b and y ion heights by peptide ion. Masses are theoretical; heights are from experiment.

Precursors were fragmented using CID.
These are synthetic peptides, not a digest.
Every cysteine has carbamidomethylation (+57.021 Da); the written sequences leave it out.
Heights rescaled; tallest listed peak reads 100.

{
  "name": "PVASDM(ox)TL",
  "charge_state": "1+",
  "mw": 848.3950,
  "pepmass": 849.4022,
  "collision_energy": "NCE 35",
  "peaks": [[268.166, 6, "b3"], [355.198, 16, "b4"], [380.185, 9, "y3"], [470.225, 100, "b5"], [495.212, 4, "y4"], [582.244, 22, "y5"], [617.260, 53, "b6"], [653.281, 71, "y6"], [718.308, 48, "b7"], [752.349, 8, "y7"]]
}

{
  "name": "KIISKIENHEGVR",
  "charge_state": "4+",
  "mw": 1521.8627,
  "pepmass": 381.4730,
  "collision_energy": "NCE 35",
  "peaks": [[175.119, 8, "y1"], [199.775, 3, "y5^3+"], [221.655, 4, "b4^2+"], [228.499, 2, "b6^3+"], [230.629, 2, "y4^2+"], [242.186, 1, "b2"], [274.187, 3, "y2"], [299.159, 3, "y5^2+"], [318.498, 27, "y8^3+"], [331.209, 24, "y3"], [355.270, 15, "b3"], [356.180, 17, "y6^2+"], [361.196, 4, "y9^3+"], [390.207, 4, "y10^3+"], [398.228, 12, "b10^3+"], [406.766, 3, "b7^2+"], [417.235, 3, "b11^3+"], [420.702, 18, "y7^2+"], [427.902, 74, "y11^3+"], [442.302, 4, "b4"], [450.258, 5, "b12^3+"], [460.251, 34, "y4"], [463.787, 5, "b8^2+"], [465.597, 100, "y12^3+"], [477.244, 21, "y8^2+"], [532.317, 6, "b9^2+"], [541.291, 4, "y9^2+"], [570.397, 4, "b5"], [584.807, 18, "y10^2+"], [641.349, 4, "y11^2+"]]
}

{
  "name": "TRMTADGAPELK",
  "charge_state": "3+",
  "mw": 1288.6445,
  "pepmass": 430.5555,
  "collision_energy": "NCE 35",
  "peaks": [[129.582, 1, "b2^2+"], [147.113, 1, "y1"], [243.650, 24, "y4^2+"], [245.626, 2, "b4^2+"], [258.156, 2, "b2"], [260.197, 3, "y2"], [279.168, 2, "y5^2+"], [281.144, 5, "b5^2+"], [307.679, 5, "y6^2+"], [338.658, 15, "b6^2+"], [365.193, 21, "y7^2+"], [367.169, 4, "b7^2+"], [389.197, 9, "b3"], [400.711, 3, "y8^2+"], [402.687, 41, "b8^2+"], [486.292, 100, "y4"], [490.244, 3, "b4"], [515.735, 3, "b10^2+"], [516.755, 2, "y10^2+"], [557.329, 4, "y5"], [561.281, 16, "b5"], [572.277, 3, "b11^2+"], [614.351, 9, "y6"], [676.308, 5, "b6"], [729.378, 6, "y7"], [733.330, 2, "b7"], [804.367, 3, "b8"]]
}

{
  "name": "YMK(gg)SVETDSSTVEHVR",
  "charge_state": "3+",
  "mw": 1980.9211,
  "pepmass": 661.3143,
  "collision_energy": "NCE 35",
  "peaks": [[206.127, 1, "y3^2+"], [270.648, 1, "y4^2+"], [274.187, 3, "y2"], [295.111, 6, "b2"], [312.644, 4, "b4^2+"], [320.182, 2, "y5^2+"], [362.178, 1, "b5^2+"], [370.706, 4, "y6^2+"], [411.246, 13, "y3"], [414.222, 5, "y7^2+"], [426.700, 9, "b6^2+"], [457.738, 18, "y8^2+"], [477.223, 4, "b7^2+"], [515.252, 8, "y9^2+"], [534.737, 4, "b8^2+"], [537.249, 32, "b3"], [540.289, 32, "y4"], [565.775, 11, "y10^2+"], [578.253, 8, "b9^2+"], [621.769, 14, "b10^2+"], [624.281, 9, "b4"], [630.297, 30, "y11^2+"], [639.357, 29, "y5"], [672.293, 3, "b11^2+"], [679.831, 10, "y12^2+"], [723.349, 51, "b5"], [740.405, 16, "y6"], [786.348, 5, "b13^2+"], [827.437, 14, "y7"], [844.416, 100, "y14^2+"], [852.392, 10, "b6"], [854.878, 5, "b14^2+"], [904.412, 8, "b15^2+"], [909.936, 5, "y15^2+"], [914.469, 8, "y8"], [953.440, 3, "b7"], [1029.496, 7, "y9"], [1068.467, 3, "b8"], [1130.544, 3, "y10"], [1155.499, 2, "b9"], [1242.531, 1, "b10"]]
}

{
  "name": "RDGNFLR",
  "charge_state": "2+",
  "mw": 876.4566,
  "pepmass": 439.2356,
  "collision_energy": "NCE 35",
  "peaks": [[175.119, 72, "y1"], [272.135, 38, "b2"], [275.161, 2, "y4^2+"], [288.203, 8, "y2"], [295.638, 4, "b5^2+"], [329.157, 11, "b3"], [352.180, 20, "b6^2+"], [361.185, 7, "y6^2+"], [435.271, 3, "y3"], [443.200, 7, "b4"], [549.314, 4, "y4"], [590.268, 70, "b5"], [606.336, 69, "y5"], [703.352, 100, "b6"], [721.363, 35, "y6"]]
}

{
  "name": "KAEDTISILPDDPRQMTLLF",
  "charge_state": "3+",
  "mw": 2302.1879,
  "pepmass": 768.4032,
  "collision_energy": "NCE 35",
  "peaks": [[279.170, 4, "y2"], [486.274, 5, "b9^2+"], [666.834, 14, "y11^2+"], [723.376, 5, "y12^2+"], [840.434, 2, "b15^2+"], [858.457, 7, "b8"], [905.954, 4, "b16^2+"], [956.478, 13, "b17^2+"], [971.541, 11, "b9"], [1005.555, 1, "y8"], [1013.020, 100, "b18^2+"], [1069.562, 34, "b19^2+"], [1298.647, 1, "b12"], [1332.662, 3, "y11"]]
}

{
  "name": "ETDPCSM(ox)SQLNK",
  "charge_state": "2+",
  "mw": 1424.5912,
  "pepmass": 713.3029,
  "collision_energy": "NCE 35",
  "peaks": [[261.156, 8, "y2"], [346.124, 2, "b3"], [374.240, 8, "y3"], [492.218, 1, "y8^2+"], [502.298, 4, "y4"], [540.744, 100, "y9^2+"], [589.330, 18, "y5"], [598.258, 22, "y10^2+"], [603.208, 2, "b5"], [648.782, 2, "y11^2+"], [690.240, 2, "b6"], [736.366, 6, "y6"], [823.398, 16, "y7"], [837.275, 3, "b7"], [924.307, 1, "b8"], [983.428, 3, "y8"], [1052.366, 2, "b9"], [1080.481, 17, "y9"], [1165.450, 4, "b10"], [1195.508, 4, "y10"], [1279.493, 2, "b11"]]
}

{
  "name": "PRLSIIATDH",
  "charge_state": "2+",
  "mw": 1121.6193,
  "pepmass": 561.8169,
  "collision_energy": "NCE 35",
  "peaks": [[254.161, 6, "b2"], [271.104, 13, "y2"], [284.184, 1, "b5^2+"], [335.182, 3, "y6^2+"], [340.726, 4, "b6^2+"], [367.245, 2, "b3"], [372.151, 12, "y3"], [376.245, 2, "b7^2+"], [443.188, 19, "y4"], [454.277, 6, "b4"], [484.282, 5, "b9^2+"], [513.291, 3, "y9^2+"], [556.273, 5, "y5"], [567.361, 5, "b5"], [669.357, 3, "y6"], [680.445, 35, "b6"], [751.482, 26, "b7"], [756.389, 9, "y7"], [852.530, 16, "b8"], [869.473, 8, "y8"], [967.557, 100, "b9"]]
}

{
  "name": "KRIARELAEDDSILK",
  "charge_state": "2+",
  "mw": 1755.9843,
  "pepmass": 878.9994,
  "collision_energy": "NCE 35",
  "peaks": [[460.313, 12, "y4"], [534.320, 3, "b9^2+"], [575.340, 19, "y5"], [591.833, 24, "b10^2+"], [625.426, 4, "b5"], [649.347, 43, "b11^2+"], [690.367, 5, "y6"], [692.863, 3, "b12^2+"], [749.405, 10, "b13^2+"], [805.947, 23, "b14^2+"], [814.952, 100, "y14^2+"], [938.589, 2, "b8"], [1003.531, 2, "y9"], [1067.632, 5, "b9"], [1132.573, 2, "y10"], [1182.659, 20, "b10"], [1297.686, 10, "b11"], [1472.796, 2, "y13"]]
}

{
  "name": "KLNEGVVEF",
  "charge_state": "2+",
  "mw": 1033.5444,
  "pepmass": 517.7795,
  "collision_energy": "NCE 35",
  "peaks": [[166.086, 31, "y1"], [242.186, 1, "b2"], [295.129, 26, "y2"], [356.229, 5, "b3"], [370.719, 6, "b7^2+"], [394.197, 35, "y3"], [435.240, 24, "b8^2+"], [485.272, 7, "b4"], [493.266, 1, "y4"], [542.293, 1, "b5"], [550.287, 3, "y5"], [641.362, 63, "b6"], [679.330, 5, "y6"], [740.430, 93, "b7"], [793.373, 3, "y7"], [869.473, 100, "b8"]]
}

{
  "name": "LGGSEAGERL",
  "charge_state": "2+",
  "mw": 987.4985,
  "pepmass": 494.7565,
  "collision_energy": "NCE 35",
  "peaks": [[171.113, 5, "b2"], [288.203, 24, "y2"], [417.246, 14, "y3"], [429.209, 100, "b9^2+"], [438.215, 52, "y9^2+"], [444.209, 10, "b5"], [474.267, 38, "y4"], [515.246, 5, "b6"], [545.304, 43, "y5"], [674.347, 14, "y6"], [761.379, 5, "y7"], [818.400, 14, "y8"], [857.411, 5, "b9"], [875.422, 14, "y9"]]
}

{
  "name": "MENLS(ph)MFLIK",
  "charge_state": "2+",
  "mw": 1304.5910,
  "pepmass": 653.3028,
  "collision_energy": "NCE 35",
  "peaks": [[260.197, 34, "y2"], [261.090, 51, "b2"], [326.199, 3, "y5^2+"], [373.281, 27, "y3"], [375.133, 47, "b3"], [409.698, 3, "y6^2+"], [466.240, 4, "y7^2+"], [488.217, 36, "b4"], [520.349, 46, "y4"], [523.261, 24, "y8^2+"], [587.783, 30, "y9^2+"], [786.256, 8, "b6"], [818.388, 78, "y6"], [931.472, 31, "y7"], [933.325, 14, "b7"], [1045.515, 100, "y8"], [1046.409, 52, "b8"], [1159.493, 24, "b9"], [1174.558, 6, "y9"]]
}

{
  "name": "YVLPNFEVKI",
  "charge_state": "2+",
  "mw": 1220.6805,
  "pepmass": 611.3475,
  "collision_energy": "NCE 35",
  "peaks": [[260.197, 12, "y2"], [263.139, 39, "b2"], [359.265, 4, "y3"], [376.223, 19, "b3"], [423.740, 2, "y7^2+"], [480.282, 59, "y8^2+"], [488.308, 4, "y4"], [529.816, 1, "y9^2+"], [545.800, 19, "b9^2+"], [587.319, 4, "b5"], [635.376, 2, "y5"], [734.387, 4, "b6"], [749.419, 2, "y6"], [846.472, 100, "y7"], [863.430, 7, "b7"], [959.556, 71, "y8"], [962.498, 31, "b8"], [1090.593, 3, "b9"]]
}

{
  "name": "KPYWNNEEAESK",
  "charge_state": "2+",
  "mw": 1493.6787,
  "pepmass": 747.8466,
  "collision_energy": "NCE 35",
  "peaks": [[226.155, 9, "b2"], [234.145, 22, "y2"], [363.187, 5, "y3"], [389.218, 3, "b3"], [434.225, 20, "y4"], [531.238, 2, "b8^2+"], [553.741, 2, "y9^2+"], [563.267, 16, "y5"], [566.757, 2, "b9^2+"], [575.298, 10, "b4"], [635.273, 7, "y10^2+"], [674.794, 7, "b11^2+"], [683.799, 100, "y11^2+"], [689.341, 3, "b5"], [692.310, 6, "y6"], [803.383, 3, "b6"], [806.353, 13, "y7"], [920.396, 28, "y8"], [932.426, 17, "b7"], [1061.469, 33, "b8"], [1106.475, 72, "y9"], [1132.506, 19, "b9"], [1261.548, 93, "b10"], [1269.538, 66, "y10"], [1348.580, 24, "b11"], [1366.591, 48, "y11"]]
}